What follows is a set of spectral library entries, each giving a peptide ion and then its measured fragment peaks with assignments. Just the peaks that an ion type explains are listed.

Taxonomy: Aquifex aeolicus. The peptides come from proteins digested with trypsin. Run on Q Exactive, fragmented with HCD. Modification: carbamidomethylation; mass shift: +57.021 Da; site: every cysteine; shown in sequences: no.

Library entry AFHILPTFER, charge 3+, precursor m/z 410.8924
```text
• 175.12	0.67 [y1]
• 191.12	0.34 [a2]
• 223.15	0.39 [int. HI-CO]
• 251.15	0.52 [int. HI]
• 285.14	0.23 [int. FH]
• 287.13	0.16 [y2-NH3]
• 304.16	0.30 [y2]
• 356.17	1.00 [b3]
• 441.26	0.18 [a4]
• 451.23	0.76 [y3]
• 469.25	0.52 [b4]
• 552.28	0.83 [y4]
• 582.34	0.26 [b5]
• 631.32	0.69 [y5-H2O]
• 649.33	0.23 [y5]
• 744.40	0.40 [y6-H2O]
• 857.48	0.20 [y7-H2O]
```
Assignment confidence: near certain

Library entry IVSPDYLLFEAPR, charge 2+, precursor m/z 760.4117
```text
• 157.10	0.10 [int. SP-CO]
• 175.12	0.08 [y1]
• 185.09	0.11 [int. SP]
• 185.16	0.75 [a2]
• 187.11	0.10 [int. VS]
• 213.09	0.21 [int. PD]
• 213.16	0.51 [b2]
• 272.17	0.14 [y2]
• 282.11	0.07 [int. SPD-H2O]
• 300.12	0.22 [int. SPD]
• 300.19	0.16 [b3]
• 343.21	0.25 [y3]
• 376.15	0.22 [int. PDY]
• 461.24	0.07 [int. LFEA]
• 463.18	0.13 [int. SPDY]
• 472.25	0.21 [y4]
• 489.23	0.15 [int. PDYL]
• 602.32	0.09 [int. PDYLL]
• 610.82	0.19 [y10^2+]
• 619.32	0.66 [y5]
• 654.33	0.12 [y11^2+]
• 732.40	0.80 [y6]
• 845.49	0.45 [y7]
• 1008.55	0.42 [y8]
• 1123.58	0.31 [y9]
• 1220.63	0.79 [y10]
• 1307.66	1.00 [y11]
• 1406.73	0.08 [y12]
```
Assignment confidence: near certain

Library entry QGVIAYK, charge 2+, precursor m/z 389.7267
```text
• 158.09	0.07 [a2]
• 168.08	0.09 [b2-H2O]
• 169.06	0.07 [b2-NH3]
• 267.15	0.09 [b3-H2O]
• 310.18	0.35 [y2]
• 380.23	0.12 [b4-H2O]
• 380.72	0.54 [parent-H2O^2+]
• 381.21	1.00 [y3]
• 451.27	0.38 [b5-H2O]
• 494.30	0.34 [y4]
• 593.37	0.07 [y5]
• 614.33	0.07 [b6-H2O]
• 650.39	0.12 [y6]
```
Assignment confidence: near certain

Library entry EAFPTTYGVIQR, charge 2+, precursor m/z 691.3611
```text
• 171.11	0.10 [int. PT-CO]
• 173.09	0.14 [a2]
• 175.12	0.10 [y1]
• 183.08	0.10 [b2-H2O]
• 199.11	0.15 [int. PT]
• 201.09	0.40 [b2]
• 282.14	0.11 [int. PTT-H2O]
• 300.16	0.05 [int. PTT]
• 303.18	0.05 [y2]
• 416.26	0.07 [y3]
• 517.78	0.29 [y9^2+]
• 572.35	0.28 [y5]
• 591.32	0.10 [y10^2+]
• 735.42	0.27 [y6]
• 836.46	0.36 [y7]
• 937.51	0.27 [y8]
• 1016.55	0.07 [y9-H2O]
• 1034.56	1.00 [y9]
• 1181.62	0.06 [y10]
```
Assignment confidence: near certain